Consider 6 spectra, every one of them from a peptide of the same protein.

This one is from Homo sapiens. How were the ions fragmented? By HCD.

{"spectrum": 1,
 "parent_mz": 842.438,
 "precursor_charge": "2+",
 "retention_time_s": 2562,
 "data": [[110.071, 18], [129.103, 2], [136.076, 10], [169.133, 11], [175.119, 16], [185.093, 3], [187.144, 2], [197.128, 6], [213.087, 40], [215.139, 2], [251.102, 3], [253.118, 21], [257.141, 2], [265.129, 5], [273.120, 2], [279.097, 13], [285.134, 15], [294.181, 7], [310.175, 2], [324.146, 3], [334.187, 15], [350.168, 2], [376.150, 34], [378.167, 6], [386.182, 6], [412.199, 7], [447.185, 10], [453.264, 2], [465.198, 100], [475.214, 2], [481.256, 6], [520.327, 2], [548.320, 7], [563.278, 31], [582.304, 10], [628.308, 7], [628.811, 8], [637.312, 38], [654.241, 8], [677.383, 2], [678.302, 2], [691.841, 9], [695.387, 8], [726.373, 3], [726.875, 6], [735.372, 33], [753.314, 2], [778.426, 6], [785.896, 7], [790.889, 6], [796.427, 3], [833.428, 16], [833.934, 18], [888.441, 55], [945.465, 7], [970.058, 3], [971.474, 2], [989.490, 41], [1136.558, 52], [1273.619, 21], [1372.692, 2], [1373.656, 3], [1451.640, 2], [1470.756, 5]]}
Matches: {"LTPVHFTPLDSSVDR": "high"}
Labelled peaks: 175.119 y1, 563.278 y5, 678.302 y6, 888.441 y8, 989.490 y9, 1136.558 y10, 1273.619 y11, 637.312 y11^2+, 1372.692 y12, 735.372 y13^2+, 785.896 y14^2+, 215.139 b2, 548.320 b5, 695.387 b6, 273.120 y2-17, 971.474 y9-18, 628.308 y11-18^2+, 726.373 y13-18^2+, 197.128 b2-18, 294.181 b3-18, 677.383 b6-18, 778.426 b7-18, 187.144 a2, 520.327 a5, 833.428 p-18^2+, 257.141 internal HF-28, 285.134 internal HF, 334.187 internal PVH, 386.182 internal HFT, 481.256 internal PVHF, 582.304 internal PVHFT, 110.071 immonium H, 628.811 y11-18^2+ M+1, 833.934 p-18^2+ M+1

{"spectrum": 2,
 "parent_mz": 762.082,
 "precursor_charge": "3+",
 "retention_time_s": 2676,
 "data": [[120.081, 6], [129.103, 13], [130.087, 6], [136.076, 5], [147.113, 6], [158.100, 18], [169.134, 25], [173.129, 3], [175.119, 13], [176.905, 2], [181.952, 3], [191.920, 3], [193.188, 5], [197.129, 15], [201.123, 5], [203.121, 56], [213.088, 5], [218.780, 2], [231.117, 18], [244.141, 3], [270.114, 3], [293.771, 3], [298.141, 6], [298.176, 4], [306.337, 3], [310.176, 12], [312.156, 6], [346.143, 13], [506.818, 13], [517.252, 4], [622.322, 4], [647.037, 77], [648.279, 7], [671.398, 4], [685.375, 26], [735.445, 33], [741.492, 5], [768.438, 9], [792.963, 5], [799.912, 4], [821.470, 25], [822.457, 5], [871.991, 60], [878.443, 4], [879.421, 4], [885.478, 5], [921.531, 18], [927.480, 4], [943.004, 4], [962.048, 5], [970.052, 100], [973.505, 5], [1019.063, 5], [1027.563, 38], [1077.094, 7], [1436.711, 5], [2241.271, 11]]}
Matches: {"MVDPVTGDKLTDRDIIVLQR": "high"}
Labelled peaks: 175.119 y1, 741.492 y6, 506.818 y8^2+, 671.398 y11^2+, 735.445 y12^2+, 792.963 y13^2+, 821.470 y14^2+, 871.991 y15^2+, 921.531 y16^2+, 970.052 y17^2+, 647.037 y17^3+, 1027.563 y18^2+, 1077.094 y19^2+, 231.117 b2, 346.143 b3, 1019.063 y18-17^2+, 203.121 a2, 169.134 internal PV-28, 173.129 internal VT-28, 197.129 internal PV, 201.123 internal VT, 213.088 internal DP, 298.176 internal PVT, 312.156 internal VDP

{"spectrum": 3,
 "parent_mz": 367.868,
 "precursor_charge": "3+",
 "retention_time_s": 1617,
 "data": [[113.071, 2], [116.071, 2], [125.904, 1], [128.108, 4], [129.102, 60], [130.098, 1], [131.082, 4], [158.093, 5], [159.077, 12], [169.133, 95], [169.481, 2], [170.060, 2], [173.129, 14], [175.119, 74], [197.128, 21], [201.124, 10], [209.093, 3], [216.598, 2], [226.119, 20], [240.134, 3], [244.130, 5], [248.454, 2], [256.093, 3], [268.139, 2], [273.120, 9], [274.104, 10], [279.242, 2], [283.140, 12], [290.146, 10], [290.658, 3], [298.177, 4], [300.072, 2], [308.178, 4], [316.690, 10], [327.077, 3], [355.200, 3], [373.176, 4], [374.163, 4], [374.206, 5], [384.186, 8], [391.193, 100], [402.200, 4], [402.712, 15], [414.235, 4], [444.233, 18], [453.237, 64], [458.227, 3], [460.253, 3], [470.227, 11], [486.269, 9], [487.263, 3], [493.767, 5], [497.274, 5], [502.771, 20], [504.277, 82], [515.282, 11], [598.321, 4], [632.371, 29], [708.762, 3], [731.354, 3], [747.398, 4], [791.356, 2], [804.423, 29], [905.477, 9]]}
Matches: {"PVTGDKLTDR": "high"}
Labelled peaks: 175.119 y1, 290.146 y2, 391.193 y3, 504.277 y4, 632.371 y5, 316.690 y5^2+, 747.398 y6, 374.206 y6^2+, 804.423 y7, 402.712 y7^2+, 905.477 y8, 453.237 y8^2+, 502.771 y9^2+, 197.128 b2, 298.177 b3, 355.200 b4, 470.227 b5, 598.321 b6, 158.093 y1-17, 273.120 y2-17, 374.163 y3-17, 486.269 y4-18, 244.130 y4-17^2+, 308.178 y5-17^2+, 444.233 y8-18^2+, 493.767 y9-18^2+, 290.658 b6-18^2+, 169.133 a2, 131.082 internal TG-28, 159.077 internal TG, 173.129 internal VT-28, 201.124 internal VT, 256.093 internal TGD-18, 274.104 internal TGD, 402.200 internal TGDK, 414.235 internal GDKL

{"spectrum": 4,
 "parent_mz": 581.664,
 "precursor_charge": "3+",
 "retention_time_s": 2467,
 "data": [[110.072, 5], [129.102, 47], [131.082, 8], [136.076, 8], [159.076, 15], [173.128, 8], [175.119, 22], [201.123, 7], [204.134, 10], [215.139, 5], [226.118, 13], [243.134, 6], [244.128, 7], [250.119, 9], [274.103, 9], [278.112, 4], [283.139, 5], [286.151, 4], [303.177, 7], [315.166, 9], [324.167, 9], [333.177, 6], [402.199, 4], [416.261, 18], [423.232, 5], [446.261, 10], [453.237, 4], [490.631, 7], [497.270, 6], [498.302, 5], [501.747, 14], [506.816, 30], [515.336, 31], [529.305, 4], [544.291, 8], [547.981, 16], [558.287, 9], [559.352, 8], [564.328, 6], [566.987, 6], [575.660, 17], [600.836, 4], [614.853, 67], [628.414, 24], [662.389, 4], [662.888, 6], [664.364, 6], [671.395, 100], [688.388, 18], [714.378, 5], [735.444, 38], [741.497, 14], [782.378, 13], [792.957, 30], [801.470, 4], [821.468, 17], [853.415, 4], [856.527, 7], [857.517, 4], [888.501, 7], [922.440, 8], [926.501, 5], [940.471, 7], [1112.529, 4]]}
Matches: {"TGDKLTDRDIIVLQR": "high"}
Labelled peaks: 175.119 y1, 303.177 y2, 416.261 y3, 628.414 y5, 741.497 y6, 856.527 y7, 506.816 y8^2+, 564.328 y9^2+, 614.853 y10^2+, 671.395 y11^2+, 735.444 y12^2+, 490.631 y12^3+, 792.957 y13^2+, 821.468 y14^2+, 547.981 y14^3+, 159.076 b2, 274.103 b3, 402.199 b4, 501.747 b9^2+, 558.287 b10^2+, 664.364 b12^2+, 286.151 y2-17, 498.302 y4-17, 662.389 y11-18^2+, 662.888 y11-17^2+, 497.270 b5-18, 131.082 a2, 575.660 p-18^3+, 215.139 internal LT, 244.128 internal DK

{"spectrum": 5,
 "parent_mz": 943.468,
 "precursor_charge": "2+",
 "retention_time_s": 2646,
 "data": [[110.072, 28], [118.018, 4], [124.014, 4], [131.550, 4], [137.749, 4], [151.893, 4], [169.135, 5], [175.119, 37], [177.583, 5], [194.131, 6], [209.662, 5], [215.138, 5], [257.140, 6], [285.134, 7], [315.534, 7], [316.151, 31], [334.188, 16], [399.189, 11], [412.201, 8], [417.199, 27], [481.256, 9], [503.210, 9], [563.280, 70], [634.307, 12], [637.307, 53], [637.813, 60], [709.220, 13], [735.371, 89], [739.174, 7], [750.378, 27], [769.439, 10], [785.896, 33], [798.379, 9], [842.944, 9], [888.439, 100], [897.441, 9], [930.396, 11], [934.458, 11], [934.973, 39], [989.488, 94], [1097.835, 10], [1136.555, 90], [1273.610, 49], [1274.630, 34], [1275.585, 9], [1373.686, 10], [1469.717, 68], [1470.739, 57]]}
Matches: {"SDLTPVHFTPLDSSVDR": "high"}
Labelled peaks: 175.119 y1, 563.280 y5, 888.439 y8, 989.488 y9, 1136.555 y10, 1273.610 y11, 637.307 y11^2+, 1469.717 y13, 735.371 y13^2+, 785.896 y14^2+, 316.151 b3, 417.199 b4, 750.378 b7, 897.441 b8, 399.189 b4-18, 934.458 p-18^2+, 215.138 internal LT, 257.140 internal HF-28, 285.134 internal HF, 334.188 internal PVH, 481.256 internal PVHF, 110.072 immonium H, 637.813 y11^2+ M+1

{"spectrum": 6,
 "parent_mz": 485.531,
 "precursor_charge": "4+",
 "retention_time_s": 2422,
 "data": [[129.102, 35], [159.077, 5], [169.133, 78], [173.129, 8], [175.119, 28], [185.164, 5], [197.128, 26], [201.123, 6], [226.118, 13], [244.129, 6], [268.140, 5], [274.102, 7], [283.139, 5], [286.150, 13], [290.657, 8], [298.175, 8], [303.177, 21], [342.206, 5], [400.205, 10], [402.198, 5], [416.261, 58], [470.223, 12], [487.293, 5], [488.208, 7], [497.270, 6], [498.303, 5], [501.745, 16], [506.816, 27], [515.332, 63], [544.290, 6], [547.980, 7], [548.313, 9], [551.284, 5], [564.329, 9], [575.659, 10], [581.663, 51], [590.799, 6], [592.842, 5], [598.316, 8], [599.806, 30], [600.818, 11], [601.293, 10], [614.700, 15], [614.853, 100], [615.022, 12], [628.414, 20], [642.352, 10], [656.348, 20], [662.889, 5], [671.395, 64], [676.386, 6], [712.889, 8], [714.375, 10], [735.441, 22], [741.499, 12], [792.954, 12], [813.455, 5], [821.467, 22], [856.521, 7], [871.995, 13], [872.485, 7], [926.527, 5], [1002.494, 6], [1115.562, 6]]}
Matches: {"PVTGDKLTDRDIIVLQR": "high"}
Labelled peaks: 175.119 y1, 303.177 y2, 416.261 y3, 515.332 y4, 628.414 y5, 741.499 y6, 856.521 y7, 506.816 y8^2+, 564.329 y9^2+, 614.853 y10^2+, 671.395 y11^2+, 735.441 y12^2+, 792.954 y13^2+, 821.467 y14^2+, 547.980 y14^3+, 871.995 y15^2+, 581.663 y15^3+, 197.128 b2, 298.175 b3, 470.223 b5, 598.316 b6, 599.806 b11^2+, 400.205 b11^3+, 656.348 b12^2+, 712.889 b13^2+, 286.150 y2-17, 498.303 y4-17, 290.657 b6-18^2+, 590.799 b11-18^2+, 169.133 a2, 159.077 internal TG, 173.129 internal VT-28, 201.123 internal VT, 244.129 internal DK, 274.102 internal TGD, 402.198 internal TGDK, 488.208 internal TDRD, 548.313 y14^3+ M+1

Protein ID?
Nitric oxide synthase-interacting protein (NOSIP, Q9Y314).

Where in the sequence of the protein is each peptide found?
SDLTPVHFTPLDSSVDR (195-211), LTPVHFTPLDSSVDR (197-211), MVDPVTGDKLTDRDIIVLQR (259-278), PVTGDKLTDR (262-271), PVTGDKLTDRDIIVLQR (262-278), TGDKLTDRDIIVLQR (264-278).

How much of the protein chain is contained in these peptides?
37 out of 301 residues (12%).